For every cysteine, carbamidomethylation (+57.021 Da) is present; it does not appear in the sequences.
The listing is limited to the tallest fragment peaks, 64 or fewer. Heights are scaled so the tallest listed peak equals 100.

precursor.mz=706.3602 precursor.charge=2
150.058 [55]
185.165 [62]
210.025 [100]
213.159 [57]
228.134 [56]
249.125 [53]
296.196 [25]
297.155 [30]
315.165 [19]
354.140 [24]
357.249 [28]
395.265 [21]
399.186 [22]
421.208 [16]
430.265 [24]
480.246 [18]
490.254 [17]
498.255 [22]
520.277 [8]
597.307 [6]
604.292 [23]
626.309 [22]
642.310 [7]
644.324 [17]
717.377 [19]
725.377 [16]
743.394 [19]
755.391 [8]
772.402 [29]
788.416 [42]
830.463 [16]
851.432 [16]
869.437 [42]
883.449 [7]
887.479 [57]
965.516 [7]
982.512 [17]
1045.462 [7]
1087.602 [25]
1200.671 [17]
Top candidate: VQSVETVGSLYVM - 99%
PTMs: none
Chemical formula: C62H102N14O21S
Monoisotopic mass: 1410.7065 Da
Explained intensity: 35%
Bond coverage: 7 of 12
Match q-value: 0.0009
Protein: Fibrinogen alpha chain (LOC106578169, A0A1S3N9Y0)
Observed mass: 1410.706 Da
Peptide ends: one end was not made by the enzyme
Order taken from the database: V1-Q2, V4-E5, G8-Y11
Assignments: y1 = 150.058 | b2 = 228.134 | y2 = 249.125 | b3-H2O = 297.155 | b3 = 315.165 | int. GSLY = 421.208 | b6-H2O = 626.309 | b6 = 644.324 | b7-H2O = 725.377 | b7 = 743.394 | y8-H2O = 851.432 | y8 = 869.437 | b10-H2O = 982.512

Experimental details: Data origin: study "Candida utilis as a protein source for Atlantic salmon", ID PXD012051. This sample is of Salmo salar origin. The sample: material: blood plasma. The peptides come from proteins digested with trypsin. Mass spectrometer used: Q Exactive.